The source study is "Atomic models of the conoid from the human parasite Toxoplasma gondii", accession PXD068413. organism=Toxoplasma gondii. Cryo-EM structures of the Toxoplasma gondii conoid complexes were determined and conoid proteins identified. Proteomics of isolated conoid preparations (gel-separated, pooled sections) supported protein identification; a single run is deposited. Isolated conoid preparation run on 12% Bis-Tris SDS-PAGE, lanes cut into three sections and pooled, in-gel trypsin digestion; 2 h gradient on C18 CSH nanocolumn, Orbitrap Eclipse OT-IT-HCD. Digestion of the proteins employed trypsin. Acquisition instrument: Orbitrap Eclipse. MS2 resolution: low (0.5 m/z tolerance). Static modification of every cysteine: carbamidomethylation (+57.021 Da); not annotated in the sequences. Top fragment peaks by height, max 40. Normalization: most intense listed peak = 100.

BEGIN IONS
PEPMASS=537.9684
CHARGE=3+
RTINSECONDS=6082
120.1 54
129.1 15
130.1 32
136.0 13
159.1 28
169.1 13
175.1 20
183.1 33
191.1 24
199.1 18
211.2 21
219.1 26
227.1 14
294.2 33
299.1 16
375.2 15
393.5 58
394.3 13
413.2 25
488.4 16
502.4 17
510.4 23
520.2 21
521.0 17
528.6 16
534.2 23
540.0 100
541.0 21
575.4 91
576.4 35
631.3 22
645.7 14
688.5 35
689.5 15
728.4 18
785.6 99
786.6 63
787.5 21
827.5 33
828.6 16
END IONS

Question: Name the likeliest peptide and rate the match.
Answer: AFWEPPVPLSLSLR
Probability correct: 99%

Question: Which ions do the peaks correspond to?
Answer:
- 120.1: F immonium
- 159.1: W immonium
- 175.1: y1
- 191.1: a2
- 219.1: b2
- 375.2: y3
- 393.5: y7^2
- 488.4: y4
- 510.4: b9-H2O^2
- 534.2: b4
- 540.0: y10^2
- 575.4: y5
- 576.4: y5 M+1
- 631.3: b5
- 688.5: y6
- 689.5: y6 M+1
- 728.4: b6
- 785.6: y7
- 786.6: y7 M+1
- 827.5: b7
- 828.6: b7 M+1

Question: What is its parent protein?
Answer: NUP210 Ig-like domain-containing protein (TGME49_297745, S8GJZ6), residues 781 to 794.